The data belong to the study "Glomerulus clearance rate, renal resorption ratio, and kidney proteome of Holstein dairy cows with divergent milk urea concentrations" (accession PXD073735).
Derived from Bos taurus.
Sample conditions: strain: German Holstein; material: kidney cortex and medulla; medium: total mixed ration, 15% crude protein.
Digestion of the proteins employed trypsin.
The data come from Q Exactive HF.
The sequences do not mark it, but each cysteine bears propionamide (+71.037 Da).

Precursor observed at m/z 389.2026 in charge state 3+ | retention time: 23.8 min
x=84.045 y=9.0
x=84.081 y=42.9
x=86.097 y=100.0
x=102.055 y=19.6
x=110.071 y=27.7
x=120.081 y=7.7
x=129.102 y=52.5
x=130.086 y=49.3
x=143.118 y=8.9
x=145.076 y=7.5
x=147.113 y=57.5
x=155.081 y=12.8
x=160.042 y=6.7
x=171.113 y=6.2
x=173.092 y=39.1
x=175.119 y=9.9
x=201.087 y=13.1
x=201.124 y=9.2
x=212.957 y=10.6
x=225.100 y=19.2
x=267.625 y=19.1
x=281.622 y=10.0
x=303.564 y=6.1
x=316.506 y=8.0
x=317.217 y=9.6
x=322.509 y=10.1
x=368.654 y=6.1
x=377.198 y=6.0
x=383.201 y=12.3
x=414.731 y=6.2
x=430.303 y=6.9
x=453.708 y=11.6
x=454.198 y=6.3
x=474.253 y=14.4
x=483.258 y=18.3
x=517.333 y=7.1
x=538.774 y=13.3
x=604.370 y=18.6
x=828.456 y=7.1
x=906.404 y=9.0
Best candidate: AEHSHSSLGIK
Certainty: confident, 99%
Modified residues: none; Formula: C49H80N16O17; Precursor mass error: -2.4 ppm; Intensity explained: 86%; Measured neutral mass: 1164.586 Da; Termini: one end was not made by the enzyme
Peaks accounted for:
84.045: imm. E-18
84.081: imm. K-17
86.097: imm. L/I
102.055: imm. E
110.071: imm. H
129.102: y1-18
130.086: y1-17
143.118: int(LG-28)
147.113: y1
171.113: int(LG)
173.092: a2
201.087: b2
201.124: int(SL)
225.100: int(HS)
281.622: b5^2
317.217: y3
322.509: y9^3
368.654: b7^2
383.201: prec-18^3
414.731: y8^2
430.303: y4
453.708: b9^2
474.253: y9-18^2
483.258: y9^2
517.333: y5
538.774: y10-18^2
604.370: y6
828.456: y8
906.404: b9